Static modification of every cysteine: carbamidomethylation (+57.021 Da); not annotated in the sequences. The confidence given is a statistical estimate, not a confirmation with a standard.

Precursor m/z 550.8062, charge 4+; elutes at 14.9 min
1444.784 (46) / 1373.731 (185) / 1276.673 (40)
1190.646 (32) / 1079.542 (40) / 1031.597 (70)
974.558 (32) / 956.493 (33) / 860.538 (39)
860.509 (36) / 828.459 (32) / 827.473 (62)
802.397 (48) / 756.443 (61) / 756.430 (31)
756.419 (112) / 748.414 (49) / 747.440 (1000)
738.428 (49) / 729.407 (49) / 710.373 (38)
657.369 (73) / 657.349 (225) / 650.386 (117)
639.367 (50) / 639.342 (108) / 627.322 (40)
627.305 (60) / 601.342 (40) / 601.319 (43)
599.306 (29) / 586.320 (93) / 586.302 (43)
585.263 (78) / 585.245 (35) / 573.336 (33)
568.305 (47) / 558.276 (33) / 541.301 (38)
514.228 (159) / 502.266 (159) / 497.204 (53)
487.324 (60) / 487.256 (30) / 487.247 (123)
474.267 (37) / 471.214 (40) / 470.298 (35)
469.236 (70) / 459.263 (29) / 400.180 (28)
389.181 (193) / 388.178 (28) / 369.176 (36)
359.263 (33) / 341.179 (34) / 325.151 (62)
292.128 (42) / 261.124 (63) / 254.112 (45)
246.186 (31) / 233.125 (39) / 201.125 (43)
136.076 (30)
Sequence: VTGTQVAVAPSSAGNLPYQLVK (99%)
Chemical formula: C98H162N26O31
Monoisotopic mass: 2199.1899 Da
Backbone bonds with an ion: 15 of 21
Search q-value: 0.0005
Order not shown by the fragments: V1-T2, G3-Q5, S11-A13, V21-K22
Fragment annotation:
1444.784 (46) = y14 / 1373.731 (185) = y13 / 1276.673 (40) = y12
1190.646 (32) = ? / 1079.542 (40) = ? / 1031.597 (70) = y9
974.558 (32) = y8 / 956.493 (33) = ? / 860.538 (39) = y7
860.509 (36) = ? / 828.459 (32) = ? / 827.473 (62) = b9
802.397 (48) = ? / 756.443 (61) = ? / 756.430 (31) = b8
756.419 (112) = ? / 748.414 (49) = ? / 747.440 (1000) = y6
738.428 (49) = b8-H2O / 729.407 (49) = ? / 710.373 (38) = ?
657.369 (73) = ? / 657.349 (225) = b7 / 650.386 (117) = y5
639.367 (50) = ? / 639.342 (108) = b7-H2O / 627.322 (40) = ?
627.305 (60) = ? / 601.342 (40) = ? / 601.319 (43) = ?
599.306 (29) = ? / 586.320 (93) = b6 / 586.302 (43) = ?
585.263 (78) = ? / 585.245 (35) = ? / 573.336 (33) = ?
568.305 (47) = b6-H2O / 558.276 (33) = ? / 541.301 (38) = ?
514.228 (159) = internal PSSAGN / 502.266 (159) = internal LPYQ / 497.204 (53) = ?
487.324 (60) = y4 / 487.256 (30) = ? / 487.247 (123) = b5
474.267 (37) = ? / 471.214 (40) = ? / 470.298 (35) = y4-NH3
469.236 (70) = b5-H2O / 459.263 (29) = ? / 400.180 (28) = internal PSSAG
389.181 (193) = internal PYQ / 388.178 (28) = ? / 369.176 (36) = ?
359.263 (33) = y3 / 341.179 (34) = b4-H2O / 325.151 (62) = ?
292.128 (42) = internal YQ / 261.124 (63) = internal PY / 254.112 (45) = ?
246.186 (31) = y2 / 233.125 (39) = ? / 201.125 (43) = b2
136.076 (30) = Imm-Y

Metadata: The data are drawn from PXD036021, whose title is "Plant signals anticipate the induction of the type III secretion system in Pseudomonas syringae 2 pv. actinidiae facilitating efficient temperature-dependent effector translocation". The sample was prepared from Pseudomonas syringae. Secretome of Pseudomonas syringae pv. actinidiae biovar 3 was compared after 24 h in hrp-inducing minimal medium with or without kiwifruit or tomato leaf extract. The study asks how plant signals and temperature affect type III secretion and protein secretion. Peptides were produced with trypsin as the protease. Recorded on TripleTOF 5600.